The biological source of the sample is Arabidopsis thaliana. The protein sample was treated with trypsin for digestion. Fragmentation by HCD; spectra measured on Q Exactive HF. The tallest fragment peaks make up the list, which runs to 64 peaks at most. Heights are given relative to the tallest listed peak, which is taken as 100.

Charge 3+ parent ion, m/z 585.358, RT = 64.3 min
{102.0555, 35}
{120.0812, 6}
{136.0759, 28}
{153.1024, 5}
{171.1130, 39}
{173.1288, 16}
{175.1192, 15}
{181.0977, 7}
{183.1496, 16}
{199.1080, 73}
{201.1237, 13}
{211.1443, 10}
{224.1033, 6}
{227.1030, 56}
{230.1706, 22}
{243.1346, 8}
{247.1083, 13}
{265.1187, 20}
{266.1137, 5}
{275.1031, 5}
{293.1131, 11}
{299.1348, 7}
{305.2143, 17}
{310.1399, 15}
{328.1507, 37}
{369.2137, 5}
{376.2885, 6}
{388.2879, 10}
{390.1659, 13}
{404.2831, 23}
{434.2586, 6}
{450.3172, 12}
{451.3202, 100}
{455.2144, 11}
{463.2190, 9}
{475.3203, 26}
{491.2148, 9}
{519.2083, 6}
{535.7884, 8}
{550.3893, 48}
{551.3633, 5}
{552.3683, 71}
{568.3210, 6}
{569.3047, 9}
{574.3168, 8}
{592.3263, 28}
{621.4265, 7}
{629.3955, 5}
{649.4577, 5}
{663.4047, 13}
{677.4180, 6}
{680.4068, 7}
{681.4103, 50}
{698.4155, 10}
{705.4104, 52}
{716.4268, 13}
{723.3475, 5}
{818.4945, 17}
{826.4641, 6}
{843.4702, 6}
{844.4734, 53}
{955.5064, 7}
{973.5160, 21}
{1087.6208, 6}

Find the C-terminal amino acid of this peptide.
The residue is lysine (K).

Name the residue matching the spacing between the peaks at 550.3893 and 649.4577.
gap=99.0684; residue=valine (V); residue mass=99.0684

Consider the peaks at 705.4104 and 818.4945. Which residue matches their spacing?
Subtraction gives 113.0841, which matches the residue mass of leucine or isoleucine (L/I) (113.0841).

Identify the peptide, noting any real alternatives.
(tmtpro)-EGTLLEGTVVK(tmtpro) (confidence 0.99)

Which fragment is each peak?
102.0555 = Imm-E, 305.2143 = intact tag, 434.2586 = b(1), 451.3202 = y(1), 550.3893 = y(2), 574.3168 = b(3)-H2O, 592.3263 = b(3), 649.4577 = y(3), 677.4180 = a(4), 705.4104 = b(4), 818.4945 = b(5)

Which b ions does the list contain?
b1, b3, b4 and b5.

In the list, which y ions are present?
y1, y2 and y3.

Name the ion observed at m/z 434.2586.
Ion b(1) is the peak at m/z 434.2586: the first residue (E), charge 1+.